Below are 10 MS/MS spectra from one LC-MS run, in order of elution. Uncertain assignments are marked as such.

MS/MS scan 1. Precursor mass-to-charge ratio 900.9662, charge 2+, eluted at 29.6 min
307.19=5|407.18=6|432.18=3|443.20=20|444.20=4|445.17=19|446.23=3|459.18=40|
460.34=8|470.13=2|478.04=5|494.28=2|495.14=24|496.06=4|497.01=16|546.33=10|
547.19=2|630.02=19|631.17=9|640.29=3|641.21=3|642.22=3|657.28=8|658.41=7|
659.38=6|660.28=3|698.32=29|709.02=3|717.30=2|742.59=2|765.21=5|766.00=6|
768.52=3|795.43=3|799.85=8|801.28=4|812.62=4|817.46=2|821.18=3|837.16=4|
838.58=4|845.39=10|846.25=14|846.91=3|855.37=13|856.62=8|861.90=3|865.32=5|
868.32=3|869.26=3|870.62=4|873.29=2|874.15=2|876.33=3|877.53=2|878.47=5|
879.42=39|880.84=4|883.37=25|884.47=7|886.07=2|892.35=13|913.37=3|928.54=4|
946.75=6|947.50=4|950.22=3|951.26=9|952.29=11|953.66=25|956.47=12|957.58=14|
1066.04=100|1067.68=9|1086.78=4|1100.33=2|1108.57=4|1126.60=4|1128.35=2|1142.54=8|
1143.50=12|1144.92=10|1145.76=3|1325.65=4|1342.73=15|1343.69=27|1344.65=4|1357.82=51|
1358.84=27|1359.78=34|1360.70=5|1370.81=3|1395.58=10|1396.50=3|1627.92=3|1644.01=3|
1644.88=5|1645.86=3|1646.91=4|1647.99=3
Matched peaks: 432.18 is y3 +SK(+42.01)R, 657.28 is y6 +PGA, 855.37 is y8 +PT, 956.47 is y9 +T, 1142.54 is y11 +GE, 1342.73 is y13 +SI, 459.18 is b3 +(+229.16)-GGD, 546.33 is b4 +S, 845.39 is b7 +IGE, 640.29 is y6-NH3, 1325.65 is y13-NH3, 698.32 is b6-H2O, 928.54 is b8-H2O, 1126.60 is b10-H2O, 817.46 is a7, 460.34 is b3 iso1, 547.19 is b4 iso1
Shortlist:
1. (+229.16)-GGDSIGETPTPGASK(+42.01)R	fairly confident, 90%
Observed mass: 1799.918 Da

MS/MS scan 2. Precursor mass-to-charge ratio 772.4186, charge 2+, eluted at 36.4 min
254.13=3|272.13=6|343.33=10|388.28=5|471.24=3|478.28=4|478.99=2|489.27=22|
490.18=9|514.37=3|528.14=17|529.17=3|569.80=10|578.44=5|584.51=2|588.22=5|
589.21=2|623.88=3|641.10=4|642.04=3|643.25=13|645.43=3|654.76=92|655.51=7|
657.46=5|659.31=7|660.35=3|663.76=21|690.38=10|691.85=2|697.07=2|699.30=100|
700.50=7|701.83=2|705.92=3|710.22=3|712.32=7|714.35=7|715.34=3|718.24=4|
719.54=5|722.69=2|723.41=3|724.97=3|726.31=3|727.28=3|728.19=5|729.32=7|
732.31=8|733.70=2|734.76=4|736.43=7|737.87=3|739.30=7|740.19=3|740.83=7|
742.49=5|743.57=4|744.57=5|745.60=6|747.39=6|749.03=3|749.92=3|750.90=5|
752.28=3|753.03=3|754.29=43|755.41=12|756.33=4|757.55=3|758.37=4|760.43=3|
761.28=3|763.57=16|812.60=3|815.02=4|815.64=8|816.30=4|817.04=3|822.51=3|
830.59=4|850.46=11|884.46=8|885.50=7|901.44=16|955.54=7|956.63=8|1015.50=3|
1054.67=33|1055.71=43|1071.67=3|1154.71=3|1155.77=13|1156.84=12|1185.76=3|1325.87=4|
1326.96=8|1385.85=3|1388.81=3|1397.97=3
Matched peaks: 643.25 is y6, 815.64 is y8 +GD, 1015.50 is y10 +AE, 1185.76 is y11 +K(+42.01), 729.32 is b4, 901.44 is b6 +GD, 1071.67 is b8 +VA, 272.13 is y2-NH3, 712.32 is b4-NH3, 884.46 is b6-NH3, 1054.67 is b8-NH3, 763.57 is precursor-H2O++
Shortlist:
1. (+229.16)-EK(+42.01)AEGDVAALNR	fairly confident, 90%
Observed mass: 1542.823 Da

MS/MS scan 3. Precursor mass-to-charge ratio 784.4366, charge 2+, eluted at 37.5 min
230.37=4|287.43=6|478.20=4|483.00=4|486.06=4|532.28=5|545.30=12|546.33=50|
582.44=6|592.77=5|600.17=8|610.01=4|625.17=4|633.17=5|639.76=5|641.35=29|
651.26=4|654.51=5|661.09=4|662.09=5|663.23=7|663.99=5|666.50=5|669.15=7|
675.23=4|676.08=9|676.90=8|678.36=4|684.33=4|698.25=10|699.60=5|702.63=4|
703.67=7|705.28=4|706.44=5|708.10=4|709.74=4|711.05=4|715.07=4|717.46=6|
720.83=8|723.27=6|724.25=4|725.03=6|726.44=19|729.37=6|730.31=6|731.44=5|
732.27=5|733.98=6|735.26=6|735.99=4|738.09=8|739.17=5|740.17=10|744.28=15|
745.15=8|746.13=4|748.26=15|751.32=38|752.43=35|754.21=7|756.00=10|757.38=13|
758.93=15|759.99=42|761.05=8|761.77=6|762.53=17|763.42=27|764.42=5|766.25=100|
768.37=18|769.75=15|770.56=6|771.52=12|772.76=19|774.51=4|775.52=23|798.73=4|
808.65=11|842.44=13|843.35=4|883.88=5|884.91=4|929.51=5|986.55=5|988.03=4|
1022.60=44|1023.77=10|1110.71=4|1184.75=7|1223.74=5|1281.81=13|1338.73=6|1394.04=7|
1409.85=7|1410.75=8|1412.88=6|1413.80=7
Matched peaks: 545.30 is y4, 842.44 is y7 +PAE, 929.51 is y8 +S, 986.55 is y9 +G, 1184.75 is y11 +PT, 1281.81 is y12 +P, 641.35 is y12++, 582.44 is b4, 726.44 is b6 +GS, 1110.71 is b10, 1223.74 is b11 +I, 775.52 is precursor-H2O++, 843.35 is y7 iso1
Shortlist:
1. (+229.16)-GPPTGSPAESIK(+42.01)R	fairly confident, 90%
Observed mass: 1566.859 Da

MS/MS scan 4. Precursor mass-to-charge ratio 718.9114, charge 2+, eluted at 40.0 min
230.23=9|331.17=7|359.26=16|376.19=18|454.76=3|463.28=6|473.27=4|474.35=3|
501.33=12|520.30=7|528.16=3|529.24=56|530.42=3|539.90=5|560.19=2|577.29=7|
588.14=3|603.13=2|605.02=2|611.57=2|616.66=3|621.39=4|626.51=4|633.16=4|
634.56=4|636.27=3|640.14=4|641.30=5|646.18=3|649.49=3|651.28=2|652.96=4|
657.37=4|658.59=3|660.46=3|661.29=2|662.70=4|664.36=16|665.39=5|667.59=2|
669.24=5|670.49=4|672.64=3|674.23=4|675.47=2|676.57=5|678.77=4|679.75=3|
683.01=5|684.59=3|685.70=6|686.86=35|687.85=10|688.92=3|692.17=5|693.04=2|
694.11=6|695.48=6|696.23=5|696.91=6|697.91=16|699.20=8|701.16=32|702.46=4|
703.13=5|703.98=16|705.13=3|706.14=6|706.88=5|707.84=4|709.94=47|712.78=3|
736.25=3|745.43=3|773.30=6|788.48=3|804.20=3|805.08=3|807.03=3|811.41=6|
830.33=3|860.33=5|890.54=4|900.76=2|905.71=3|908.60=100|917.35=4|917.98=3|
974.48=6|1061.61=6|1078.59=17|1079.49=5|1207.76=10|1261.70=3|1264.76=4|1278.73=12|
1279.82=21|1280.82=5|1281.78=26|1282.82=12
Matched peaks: 376.19 is y1 +K(+229.16), 463.28 is y2 +S, 577.29 is y3 +N, 664.36 is y4 +S, 811.41 is y5 +F, 908.60 is y6 +P, 1078.59 is y7 +K(+42.01), 529.24 is b2 +(+229.16)-EK(+42.01), 974.48 is b6, 890.54 is y6-H2O, 331.17 is a1, 501.33 is a2, 745.43 is a4, 359.26 is b1 or y1-NH3, 709.94 is precursor-H2O++, 530.42 is b2 iso1, 665.39 is y4 iso1, 1079.49 is y7 iso1
Shortlist:
1. (+229.16)-EK(+42.01)PFSNSK(+229.16)	confident, 99%
Observed mass: 1435.808 Da

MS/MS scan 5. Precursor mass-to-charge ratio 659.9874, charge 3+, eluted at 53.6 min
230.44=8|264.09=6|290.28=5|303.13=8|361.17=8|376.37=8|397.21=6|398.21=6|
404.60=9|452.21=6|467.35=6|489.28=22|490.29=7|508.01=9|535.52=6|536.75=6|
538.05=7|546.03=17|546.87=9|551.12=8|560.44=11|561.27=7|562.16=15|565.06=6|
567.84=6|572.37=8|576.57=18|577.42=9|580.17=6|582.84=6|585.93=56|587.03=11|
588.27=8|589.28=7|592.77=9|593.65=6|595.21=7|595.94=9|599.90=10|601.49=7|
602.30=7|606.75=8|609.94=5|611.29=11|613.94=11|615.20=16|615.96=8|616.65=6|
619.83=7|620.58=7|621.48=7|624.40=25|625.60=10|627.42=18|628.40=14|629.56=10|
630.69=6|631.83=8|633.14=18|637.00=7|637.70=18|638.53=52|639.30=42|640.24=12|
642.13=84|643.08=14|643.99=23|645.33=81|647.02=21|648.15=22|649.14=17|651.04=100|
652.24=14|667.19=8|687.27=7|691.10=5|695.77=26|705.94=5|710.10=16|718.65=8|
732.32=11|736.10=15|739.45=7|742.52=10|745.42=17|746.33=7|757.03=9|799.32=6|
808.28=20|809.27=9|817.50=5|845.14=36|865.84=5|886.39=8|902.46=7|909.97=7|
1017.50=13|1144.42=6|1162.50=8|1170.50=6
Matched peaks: 290.28 is y2 +DR, 361.17 is y3 +A, 489.28 is y4 +Q, 645.33 is y6 +GV, 808.28 is y7 +Y, 736.10 is y14++, 817.50 is y15++ +Y, 595.21 is b3 +(+229.16)-DYS, 739.45 is b5 +SG, 886.39 is b6 +F, 1170.50 is b9 +GGK(+42.01), 585.93 is b9++, 695.77 is b11++ +YG, 745.42 is b12++ +V, 845.14 is b14++ +QA, 902.46 is b15++ +D, 809.27 is y7 iso1
Shortlist:
1. (+229.16)-DYSSGFGGK(+42.01)YGVQADR	confident, 99%
Observed mass: 1976.940 Da

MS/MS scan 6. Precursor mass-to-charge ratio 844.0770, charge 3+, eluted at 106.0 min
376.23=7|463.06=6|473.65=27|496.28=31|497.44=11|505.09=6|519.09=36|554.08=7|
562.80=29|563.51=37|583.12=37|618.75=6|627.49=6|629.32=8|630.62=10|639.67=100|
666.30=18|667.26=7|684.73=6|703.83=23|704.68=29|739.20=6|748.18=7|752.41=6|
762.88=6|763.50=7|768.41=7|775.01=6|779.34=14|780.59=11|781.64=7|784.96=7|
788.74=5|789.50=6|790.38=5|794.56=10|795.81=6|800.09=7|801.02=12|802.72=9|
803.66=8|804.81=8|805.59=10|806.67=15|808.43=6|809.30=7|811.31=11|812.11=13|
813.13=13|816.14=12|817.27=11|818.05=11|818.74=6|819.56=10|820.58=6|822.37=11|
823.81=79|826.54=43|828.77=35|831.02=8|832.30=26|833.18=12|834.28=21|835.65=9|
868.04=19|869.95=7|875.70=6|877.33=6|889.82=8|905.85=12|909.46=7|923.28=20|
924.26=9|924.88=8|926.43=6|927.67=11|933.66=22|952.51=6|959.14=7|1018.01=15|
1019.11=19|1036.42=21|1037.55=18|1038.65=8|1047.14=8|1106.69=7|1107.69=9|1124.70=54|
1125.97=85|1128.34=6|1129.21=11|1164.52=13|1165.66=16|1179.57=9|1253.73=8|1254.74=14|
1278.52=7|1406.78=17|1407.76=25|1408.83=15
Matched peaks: 496.28 is y4, 666.30 is y5 +K(+42.01), 779.34 is y6 +I, 926.43 is y7 +F, 1124.70 is y9 +PT, 562.80 is y9++, 1253.73 is y10 +E, 748.18 is y12++ +QL, 505.09 is b2 +(+229.16)-DC(+57.02), 763.50 is b4 +EE, 923.28 is b5 +C(+57.02), 1036.42 is b6 +I, 1164.52 is b7 +Q, 1406.78 is b9 +LE, 703.83 is b9++, 752.41 is b10++ +P, 1018.01 is b14++, 909.46 is y7-NH3, 497.44 is y4 iso1, 667.26 is y5 iso1, 924.26 is b5 iso1
Shortlist:
1. (+229.16)-DC(+57.02)EEC(+57.02)IQLEPTFIK(+42.01)GYTR	confident, 99%
Observed mass: 2529.209 Da

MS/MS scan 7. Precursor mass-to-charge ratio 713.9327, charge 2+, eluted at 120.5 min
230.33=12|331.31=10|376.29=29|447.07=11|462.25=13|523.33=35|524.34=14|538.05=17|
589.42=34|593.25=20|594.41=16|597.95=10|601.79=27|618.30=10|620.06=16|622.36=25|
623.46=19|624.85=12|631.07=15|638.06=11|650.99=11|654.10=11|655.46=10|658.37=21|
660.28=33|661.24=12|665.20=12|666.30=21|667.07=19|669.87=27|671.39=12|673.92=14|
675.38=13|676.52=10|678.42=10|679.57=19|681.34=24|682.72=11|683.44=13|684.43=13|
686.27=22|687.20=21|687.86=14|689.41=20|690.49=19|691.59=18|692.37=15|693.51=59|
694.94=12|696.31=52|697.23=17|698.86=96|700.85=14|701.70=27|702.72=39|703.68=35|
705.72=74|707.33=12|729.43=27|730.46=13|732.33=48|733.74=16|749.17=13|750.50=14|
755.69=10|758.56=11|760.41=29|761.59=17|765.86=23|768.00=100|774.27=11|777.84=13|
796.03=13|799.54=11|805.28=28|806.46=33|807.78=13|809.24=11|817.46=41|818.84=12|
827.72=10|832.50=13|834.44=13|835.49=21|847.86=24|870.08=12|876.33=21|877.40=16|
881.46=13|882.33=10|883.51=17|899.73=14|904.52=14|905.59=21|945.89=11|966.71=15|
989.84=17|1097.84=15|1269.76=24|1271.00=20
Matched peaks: 376.29 is y1 +K(+229.16), 523.33 is y2 +F, 622.36 is y3 +V, 834.44 is y5 +LV, 331.31 is b1 +(+229.16)-T, 462.25 is b2 +M, 593.25 is b3 +M, 805.28 is b5 +LV, 904.52 is b6 +V, 705.72 is precursor-NH3++, 524.34 is y2 iso1
Shortlist:
1. (+229.16)-TMMLVVFK(+229.16)	fairly confident, 90%
Observed mass: 1425.851 Da

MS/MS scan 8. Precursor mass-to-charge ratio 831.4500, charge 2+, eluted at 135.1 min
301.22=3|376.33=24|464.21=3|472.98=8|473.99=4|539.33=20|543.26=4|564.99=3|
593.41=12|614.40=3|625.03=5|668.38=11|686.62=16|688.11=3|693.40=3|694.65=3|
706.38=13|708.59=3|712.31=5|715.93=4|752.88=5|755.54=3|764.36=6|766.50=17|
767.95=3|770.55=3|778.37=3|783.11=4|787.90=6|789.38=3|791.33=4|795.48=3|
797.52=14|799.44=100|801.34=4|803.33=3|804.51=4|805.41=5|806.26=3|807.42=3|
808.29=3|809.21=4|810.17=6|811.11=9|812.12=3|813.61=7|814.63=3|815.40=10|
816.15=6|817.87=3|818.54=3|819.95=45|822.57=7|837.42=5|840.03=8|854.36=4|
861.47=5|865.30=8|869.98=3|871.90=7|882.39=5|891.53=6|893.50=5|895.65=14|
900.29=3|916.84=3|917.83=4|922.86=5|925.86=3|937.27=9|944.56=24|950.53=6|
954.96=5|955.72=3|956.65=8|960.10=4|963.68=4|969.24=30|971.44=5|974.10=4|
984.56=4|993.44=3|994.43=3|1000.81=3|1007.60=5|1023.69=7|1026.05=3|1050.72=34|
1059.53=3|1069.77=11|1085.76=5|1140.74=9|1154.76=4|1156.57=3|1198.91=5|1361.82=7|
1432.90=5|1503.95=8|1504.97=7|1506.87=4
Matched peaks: 956.65 is y8, 1069.77 is y9 +L, 1361.82 is y11 +YE, 301.22 is b1 +(+229.16)-A, 593.41 is b3 +YE, 706.38 is b4 +L, 837.42 is b5 +M, 950.53 is b6 +L, 1007.60 is b7 +G, 1154.76 is b8 +F
Shortlist:
1. (+229.16)-AYELMLGFYGIR	fairly confident, 90%
Observed mass: 1660.885 Da

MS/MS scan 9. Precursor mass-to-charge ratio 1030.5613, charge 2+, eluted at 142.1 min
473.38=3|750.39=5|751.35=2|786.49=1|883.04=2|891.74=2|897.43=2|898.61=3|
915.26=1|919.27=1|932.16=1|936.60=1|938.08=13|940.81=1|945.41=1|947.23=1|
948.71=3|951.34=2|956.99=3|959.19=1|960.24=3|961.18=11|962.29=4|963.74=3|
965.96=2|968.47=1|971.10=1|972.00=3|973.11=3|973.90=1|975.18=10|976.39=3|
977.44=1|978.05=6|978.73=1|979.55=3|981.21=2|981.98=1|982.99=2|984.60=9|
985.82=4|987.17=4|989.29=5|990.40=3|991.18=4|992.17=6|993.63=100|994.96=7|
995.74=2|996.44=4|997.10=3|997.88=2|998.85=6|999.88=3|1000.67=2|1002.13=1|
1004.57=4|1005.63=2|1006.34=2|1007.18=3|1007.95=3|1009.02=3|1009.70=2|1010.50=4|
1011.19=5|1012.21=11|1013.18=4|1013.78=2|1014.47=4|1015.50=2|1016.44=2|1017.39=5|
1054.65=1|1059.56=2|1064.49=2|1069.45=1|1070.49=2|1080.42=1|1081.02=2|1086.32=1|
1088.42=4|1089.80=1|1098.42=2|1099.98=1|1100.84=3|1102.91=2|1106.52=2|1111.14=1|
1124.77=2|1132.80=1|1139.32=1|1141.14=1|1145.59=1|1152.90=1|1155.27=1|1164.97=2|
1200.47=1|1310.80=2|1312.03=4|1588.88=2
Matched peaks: 473.38 is y2 +PK(+229.16)
Shortlist:
1. (+229.16)-LEYDFPEK(+42.01)FFPK(+229.16)	tentative, 55%
2. other	tentative, 45%
Observed mass: 2059.108 Da

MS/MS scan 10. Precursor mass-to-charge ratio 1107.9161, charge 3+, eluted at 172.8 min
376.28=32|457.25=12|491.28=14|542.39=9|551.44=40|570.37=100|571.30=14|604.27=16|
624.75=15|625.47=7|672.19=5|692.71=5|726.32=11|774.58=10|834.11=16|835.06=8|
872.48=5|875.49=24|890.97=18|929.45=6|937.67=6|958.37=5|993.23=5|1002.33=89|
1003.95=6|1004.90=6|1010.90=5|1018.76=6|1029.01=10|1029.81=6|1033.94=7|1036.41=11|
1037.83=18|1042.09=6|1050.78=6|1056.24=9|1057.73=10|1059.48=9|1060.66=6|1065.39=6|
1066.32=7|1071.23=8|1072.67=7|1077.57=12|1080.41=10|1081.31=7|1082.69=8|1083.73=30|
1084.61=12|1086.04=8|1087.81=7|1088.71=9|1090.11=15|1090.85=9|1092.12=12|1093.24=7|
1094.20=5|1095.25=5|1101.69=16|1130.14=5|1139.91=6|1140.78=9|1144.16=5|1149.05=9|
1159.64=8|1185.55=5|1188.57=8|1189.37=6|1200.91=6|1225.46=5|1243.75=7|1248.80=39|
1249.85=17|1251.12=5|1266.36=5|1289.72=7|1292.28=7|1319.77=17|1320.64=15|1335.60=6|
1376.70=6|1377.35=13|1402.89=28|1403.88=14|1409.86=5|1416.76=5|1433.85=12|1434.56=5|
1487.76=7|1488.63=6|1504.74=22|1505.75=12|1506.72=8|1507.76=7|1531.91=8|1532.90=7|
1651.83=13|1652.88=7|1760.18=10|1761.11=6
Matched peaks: 376.28 is y1 +K(+229.16), 491.28 is y2 +D, 604.27 is y3 +L, 774.58 is y4 +K(+42.01), 875.49 is y5 +T, 1101.69 is y7 +PE, 551.44 is y7++, 1248.80 is y8 +F, 1319.77 is y9 +A, 1376.70 is y21++, 457.25 is b2 +(+229.16)-NL, 570.37 is b3 +I, 929.45 is b6 +PFD, 1057.73 is b7 +Q, 1289.72 is b9 +MT, 1402.89 is b10 +I, 1531.91 is b11 +E, 937.67 is b14++ +DLN, 1002.33 is b15++ +E, 1037.83 is b16++ +A, 1159.64 is b18++ +FP, 1083.73 is y7-H2O, 542.39 is a3, 571.30 is b3 iso1, 1249.85 is y8 iso1, 1320.64 is y9 iso1, 1403.88 is b10 iso1, 1532.90 is b11 iso1
Shortlist:
1. (+229.16)-NLIPFDQMTIEDLNEAFPETK(+42.01)LDK(+229.16)	confident, 99%
Observed mass: 3320.726 Da

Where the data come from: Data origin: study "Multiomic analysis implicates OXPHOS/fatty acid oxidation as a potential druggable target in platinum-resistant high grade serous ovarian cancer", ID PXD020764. The material is from Homo sapiens. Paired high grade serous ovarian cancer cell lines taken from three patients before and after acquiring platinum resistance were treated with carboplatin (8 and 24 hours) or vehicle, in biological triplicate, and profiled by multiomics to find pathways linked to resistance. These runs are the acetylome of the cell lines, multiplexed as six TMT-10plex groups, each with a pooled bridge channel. Cell lysates digested, acetyl-lysine peptides enriched with an antibody, TMT-10plex labelled with a pooled bridge channel, analysed by LC-MS/MS on an Orbitrap Fusion. The sample: material: cells; health: high grade serous ovarian cancer; extract: acetyl-lysine peptide enrichment (acetylome); multiplexed conditions: cell line pairs (platinum-sensitive and resistant), carboplatin 8 h, 24 h or vehicle, plus bridge channel. The peptides result from digestion with trypsin. Fragmentation by CID; spectra measured on Orbitrap Fusion. Fragments were measured at unit resolution, so match them within 0.5 m/z.